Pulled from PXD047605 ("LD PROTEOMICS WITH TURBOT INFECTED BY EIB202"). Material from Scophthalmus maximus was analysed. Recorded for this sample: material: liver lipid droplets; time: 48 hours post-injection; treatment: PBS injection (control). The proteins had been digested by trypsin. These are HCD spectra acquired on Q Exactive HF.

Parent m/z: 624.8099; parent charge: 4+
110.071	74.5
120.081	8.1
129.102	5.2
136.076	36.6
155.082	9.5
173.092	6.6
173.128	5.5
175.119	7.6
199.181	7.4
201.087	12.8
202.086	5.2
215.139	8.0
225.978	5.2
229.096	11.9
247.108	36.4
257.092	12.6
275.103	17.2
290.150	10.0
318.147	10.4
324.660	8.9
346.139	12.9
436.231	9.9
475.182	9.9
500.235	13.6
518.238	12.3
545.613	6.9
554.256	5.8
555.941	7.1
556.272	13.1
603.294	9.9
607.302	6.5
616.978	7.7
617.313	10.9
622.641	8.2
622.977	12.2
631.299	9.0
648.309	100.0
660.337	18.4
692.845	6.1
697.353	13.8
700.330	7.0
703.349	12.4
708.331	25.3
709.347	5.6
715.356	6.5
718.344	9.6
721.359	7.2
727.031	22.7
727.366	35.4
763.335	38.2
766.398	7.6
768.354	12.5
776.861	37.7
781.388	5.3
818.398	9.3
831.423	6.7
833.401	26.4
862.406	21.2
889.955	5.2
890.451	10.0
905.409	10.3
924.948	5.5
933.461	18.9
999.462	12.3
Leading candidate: ATYAE(-18.01)LSILHSDTLHVDPDNFR - low, 55% or AT(-18.01)YAELSILHSDTLHVDPDNFR - very low, 20%
The doubt is over which residue is modified.
Assignments under the best match:
110.071	74.5 "immonium H"
120.081	8.1 "immonium F"
129.102	5.2 "?"
136.076	36.6 "immonium Y"
155.082	9.5 "b2-H2O"
173.092	6.6 "b2"
173.128	5.5 "?"
175.119	7.6 "y1"
199.181	7.4 "?"
201.087	12.8 "?"
202.086	5.2 "?"
215.139	8.0 "internal-TL"
225.978	5.2 "?"
229.096	11.9 "?"
247.108	36.4 "?"
257.092	12.6 "?"
275.103	17.2 "?"
290.150	10.0 "?"
318.147	10.4 "b3-H2O"
324.660	8.9 "y5++"
346.139	12.9 "internal-YAE(-18.01)"
436.231	9.9 "y3"
475.182	9.9 "?"
500.235	13.6 "y8++"
518.238	12.3 "y13+++"
545.613	6.9 "b15+++"
554.256	5.8 "?"
555.941	7.1 "y14+++"
556.272	13.1 "y14+++ M+1"
603.294	9.9 "?"
607.302	6.5 "y10++"
616.978	7.7 "b17+++"
617.313	10.9 "b17+++ M+1"
622.641	8.2 "y16+++"
622.977	12.2 "y16+++ M+1"
631.299	9.0 "b6"
648.309	100.0 "y5"
660.337	18.4 "y17+++"
692.845	6.1 "b13++"
697.353	13.8 "y18+++"
700.330	7.0 "b7-H2O"
703.349	12.4 "?"
708.331	25.3 "y12++"
709.347	5.6 "?"
715.356	6.5 "?"
718.344	9.6 "b7"
721.359	7.2 "?"
727.031	22.7 "?"
727.366	35.4 "?"
763.335	38.2 "y6"
766.398	7.6 "?"
768.354	12.5 "y13-NH3++"
776.861	37.7 "y13++"
781.388	5.3 "?"
818.398	9.3 "?"
831.423	6.7 "b8"
833.401	26.4 "y14++"
862.406	21.2 "y7"
889.955	5.2 "y15++"
890.451	10.0 "y15++ M+1"
905.409	10.3 "?"
924.948	5.5 "b17++"
933.461	18.9 "y16++"
999.462	12.3 "y8"